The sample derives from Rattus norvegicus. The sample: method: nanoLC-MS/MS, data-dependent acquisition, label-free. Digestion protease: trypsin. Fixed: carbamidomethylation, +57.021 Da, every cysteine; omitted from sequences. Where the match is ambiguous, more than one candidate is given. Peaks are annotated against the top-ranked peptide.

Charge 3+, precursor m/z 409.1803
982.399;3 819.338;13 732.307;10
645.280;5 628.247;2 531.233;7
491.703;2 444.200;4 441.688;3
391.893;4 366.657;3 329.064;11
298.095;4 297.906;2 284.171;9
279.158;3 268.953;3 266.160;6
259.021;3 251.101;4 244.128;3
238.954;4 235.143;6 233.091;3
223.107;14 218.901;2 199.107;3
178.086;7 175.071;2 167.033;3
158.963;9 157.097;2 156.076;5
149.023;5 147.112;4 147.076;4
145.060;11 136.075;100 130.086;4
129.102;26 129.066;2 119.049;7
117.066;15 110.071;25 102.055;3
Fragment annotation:
imm. H	110.07
a2	117.07
y1-H2O	129.10
y1-NH3	130.09
imm. Y	136.08
b2	145.06
int. SS-CO	147.08
y1	147.11
int. GV	157.10
int. SS	175.07
int. YS-CO	223.11
int. YS-H2O	233.09
b3	244.13
int. YS	251.10
y2-H2O	266.16
y2	284.17
int. CH	298.10
y6++	366.66
y3	444.20
y8++	491.70
y4	531.23
y5-NH3	628.25
y5	645.28
y6	732.31
y7	819.34
y8	982.40
Leading candidate: SGVYSSNSCHK - 99%
Modified residues: only the fixed ones
Chemical formula: C49H76N16O19S
Precursor mass error: -0.2 ppm
Intensity explained: 77%
Backbone bonds with an ion: 9 of 10
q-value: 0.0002
Precursor neutral mass: 1224.519 Da